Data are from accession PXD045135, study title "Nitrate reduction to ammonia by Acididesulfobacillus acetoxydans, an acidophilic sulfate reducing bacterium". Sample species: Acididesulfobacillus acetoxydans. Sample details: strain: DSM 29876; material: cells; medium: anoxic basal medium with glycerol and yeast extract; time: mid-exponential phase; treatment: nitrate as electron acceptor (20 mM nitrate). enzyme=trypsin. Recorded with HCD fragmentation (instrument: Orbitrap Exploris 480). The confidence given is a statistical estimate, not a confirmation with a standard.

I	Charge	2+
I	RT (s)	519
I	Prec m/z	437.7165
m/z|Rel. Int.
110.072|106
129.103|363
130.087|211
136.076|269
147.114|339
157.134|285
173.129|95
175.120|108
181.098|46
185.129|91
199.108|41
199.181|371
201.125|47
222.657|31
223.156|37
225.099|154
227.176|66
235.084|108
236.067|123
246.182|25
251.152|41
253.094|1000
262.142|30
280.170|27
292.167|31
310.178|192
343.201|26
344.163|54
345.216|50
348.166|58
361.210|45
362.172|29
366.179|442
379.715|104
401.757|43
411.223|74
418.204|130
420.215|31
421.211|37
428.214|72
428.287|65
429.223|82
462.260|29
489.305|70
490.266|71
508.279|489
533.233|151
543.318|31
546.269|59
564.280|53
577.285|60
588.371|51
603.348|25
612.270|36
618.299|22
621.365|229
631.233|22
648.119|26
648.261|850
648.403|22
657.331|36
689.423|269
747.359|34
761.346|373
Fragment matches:
175.120	y1+ +R
418.204	y3+ +NE
533.233	y4+ +D
648.261	y5+ +D
761.346	y6+ +L
227.176	b2+ +LL
631.233	y5-NH3+
199.181	a2+
Match: LLDDNER
Match confidence: 0.90
Mods: none
Molecular formula: C35H59N11O15
Precursor error: -0.9 ppm
Protein's organism: Acididesulfobacillus acetoxydans
Precursor neutral mass: 873.418 Da
Probably mixed in: DHIPTYK (2+), giving y1+ 147.114, b2+ 253.094, y2+ 310.178, b3+ 366.179, y3+ 411.223, y4+ 508.279, b5+ 564.280, y5+ 621.365